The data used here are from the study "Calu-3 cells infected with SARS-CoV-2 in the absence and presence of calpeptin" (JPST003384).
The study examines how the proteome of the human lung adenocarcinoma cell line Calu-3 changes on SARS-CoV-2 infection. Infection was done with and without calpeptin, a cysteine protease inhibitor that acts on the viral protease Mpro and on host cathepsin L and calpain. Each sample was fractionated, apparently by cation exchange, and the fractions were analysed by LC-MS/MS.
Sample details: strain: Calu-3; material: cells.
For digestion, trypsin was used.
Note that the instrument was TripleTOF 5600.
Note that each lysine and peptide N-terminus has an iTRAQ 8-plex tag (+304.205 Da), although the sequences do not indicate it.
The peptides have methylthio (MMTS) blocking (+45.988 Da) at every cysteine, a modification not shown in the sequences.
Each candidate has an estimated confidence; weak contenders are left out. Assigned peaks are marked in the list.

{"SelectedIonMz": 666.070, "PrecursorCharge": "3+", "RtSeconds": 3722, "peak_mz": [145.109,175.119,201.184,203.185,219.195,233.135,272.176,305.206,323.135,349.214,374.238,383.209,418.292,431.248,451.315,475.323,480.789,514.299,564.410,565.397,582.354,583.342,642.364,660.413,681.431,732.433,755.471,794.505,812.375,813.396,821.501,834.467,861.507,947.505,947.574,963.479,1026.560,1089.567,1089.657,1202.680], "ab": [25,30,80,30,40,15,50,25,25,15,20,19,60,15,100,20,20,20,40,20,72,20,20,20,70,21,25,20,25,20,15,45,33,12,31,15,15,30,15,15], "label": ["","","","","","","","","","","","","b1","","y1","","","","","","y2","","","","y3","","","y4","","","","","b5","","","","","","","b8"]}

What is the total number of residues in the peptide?
12 residues.

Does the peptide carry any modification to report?
The answer is no.

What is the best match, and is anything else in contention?
ITVNEVELLVMK - almost certain

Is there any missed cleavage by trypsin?
None were missed.